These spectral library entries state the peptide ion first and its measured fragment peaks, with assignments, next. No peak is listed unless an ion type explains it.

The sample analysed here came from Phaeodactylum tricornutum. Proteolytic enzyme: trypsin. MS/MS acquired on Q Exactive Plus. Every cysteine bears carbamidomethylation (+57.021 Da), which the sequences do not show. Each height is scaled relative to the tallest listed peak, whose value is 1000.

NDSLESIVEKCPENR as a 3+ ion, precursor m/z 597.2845
(175.118, 827) (y1+)
(202.082, 366) (a2+)
(213.049, 298) (b2-NH3+)
(230.077, 744) (b2+)
(289.160, 408) (y2+)
(312.155, 367) (internal SLE-H2O)
(330.165, 350) (internal SLE)
(515.257, 1000) (y4+)
(516.253, 452) (y8++)
(616.307, 430) (y10++)
(675.286, 947) (y5+)
(680.828, 278) (y11++)
(803.379, 722) (y6+)
(932.425, 966) (y7+)
(1031.493, 829) (y8+)
(1231.605, 266) (y10+)
Assignment confidence: high

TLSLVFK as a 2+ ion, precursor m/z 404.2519
(72.081, 177) (Imm-V)
(74.060, 192) (a1+)
(84.081, 93) (Imm-K-NH3)
(86.096, 490) (Imm-L/I)
(101.107, 10) (Imm-K)
(120.080, 193) (Imm-F)
(129.102, 172) (y1-H2O+)
(130.085, 70) (y1-NH3+)
(147.112, 174) (y1+)
(173.127, 79) (internal LS-CO)
(187.143, 1000) (a2+)
(201.122, 215) (internal LS)
(215.138, 98) (b2+)
(276.169, 43) (y2-H2O+)
(294.179, 295) (y2+)
(300.190, 138) (internal SLV)
(393.246, 84) (y3+)
(593.361, 208) (y5+)
(706.444, 16) (y6+)
Assignment confidence: high

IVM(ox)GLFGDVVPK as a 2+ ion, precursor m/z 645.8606
(120.080, 385) (Imm-F)
(129.102, 290) (y1-H2O+)
(130.086, 62) (y1-NH3+)
(143.117, 149) (internal GL-CO)
(147.112, 231) (y1+)
(171.112, 39) (internal GL)
(177.101, 61) (internal FG-CO)
(185.164, 660) (a2+)
(205.063, 145) (internal M(ox)G)
(205.096, 41) (internal FG)
(213.159, 343) (b2+)
(226.154, 181) (y2-H2O+)
(244.164, 1000) (y2+)
(247.110, 80) (internal VM(ox))
(304.132, 57) (internal VM(ox)G)
(318.147, 233) (internal M(ox)GL)
(320.122, 61) (internal FGD)
(343.233, 117) (y3+)
(360.194, 96) (b3+)
(371.194, 48) (internal GDVV)
(389.221, 76) (a4+)
(417.214, 118) (b4+)
(419.190, 75) (internal FGDV)
(442.299, 55) (y4+)
(614.348, 132) (y6+)
(761.415, 237) (y7+)
(874.502, 47) (y8+)
(875.501, 48) (y8+ isotope)
(931.523, 240) (y9+)
(1014.559, 117) (y10-CH4SO+)
(1078.557, 105) (y10+)
Assignment confidence: high